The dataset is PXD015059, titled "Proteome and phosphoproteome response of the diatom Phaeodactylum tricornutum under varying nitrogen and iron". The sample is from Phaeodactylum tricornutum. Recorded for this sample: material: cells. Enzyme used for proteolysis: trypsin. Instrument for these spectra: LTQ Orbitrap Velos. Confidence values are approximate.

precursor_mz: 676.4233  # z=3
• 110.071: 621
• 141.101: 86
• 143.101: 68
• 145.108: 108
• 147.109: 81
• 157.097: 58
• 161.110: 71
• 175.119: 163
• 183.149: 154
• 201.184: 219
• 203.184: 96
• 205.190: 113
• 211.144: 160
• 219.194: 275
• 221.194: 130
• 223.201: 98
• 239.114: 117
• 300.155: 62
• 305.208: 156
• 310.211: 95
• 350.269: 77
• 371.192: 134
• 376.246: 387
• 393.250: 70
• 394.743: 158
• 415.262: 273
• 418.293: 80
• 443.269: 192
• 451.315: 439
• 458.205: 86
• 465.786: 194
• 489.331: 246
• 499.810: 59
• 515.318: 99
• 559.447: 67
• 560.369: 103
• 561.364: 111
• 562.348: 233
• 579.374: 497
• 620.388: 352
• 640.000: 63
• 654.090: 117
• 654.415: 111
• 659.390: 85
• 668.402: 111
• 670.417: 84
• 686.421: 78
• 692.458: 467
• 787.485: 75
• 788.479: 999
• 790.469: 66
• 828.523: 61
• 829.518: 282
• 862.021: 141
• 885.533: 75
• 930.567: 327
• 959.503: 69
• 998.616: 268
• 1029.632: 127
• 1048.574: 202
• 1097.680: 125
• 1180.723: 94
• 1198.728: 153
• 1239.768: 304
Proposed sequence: (+304.21)-AIADIPIVTHIQK(+304.21) (99%)
PTMs: an iTRAQ 8-plex tag on the N-terminus and an iTRAQ 8-plex tag on K13
Formula: C79[13C]14H159N23[15N]2O24
Error: +4.0 ppm
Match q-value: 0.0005
Observed mass: 2026.248 Da
Peak assignments:
  110.07 imm H
  183.15 int. IP-CO
  211.14 int. IP
  239.11 int. TH
  300.16 int. IAD
  310.21 int. PIV
  376.25 b1
  415.26 y4^2
  451.32 y1
  465.79 y5^2
  489.33 b2
  515.32 y6^2
  560.37 b3
  561.36 y2-H2O
  562.35 y2-NH3
  579.37 y2
  620.39 y8^2
  659.39 b10-H2O^2
  668.40 b10^2
  670.42 p-H2O^3
  692.46 y3
  788.48 b5
  829.52 y4
  885.53 b6
  930.57 y5
  998.62 b7
  1029.63 y6
  1097.68 b8
  1180.72 b9-H2O
  1198.73 b9
  1239.77 y8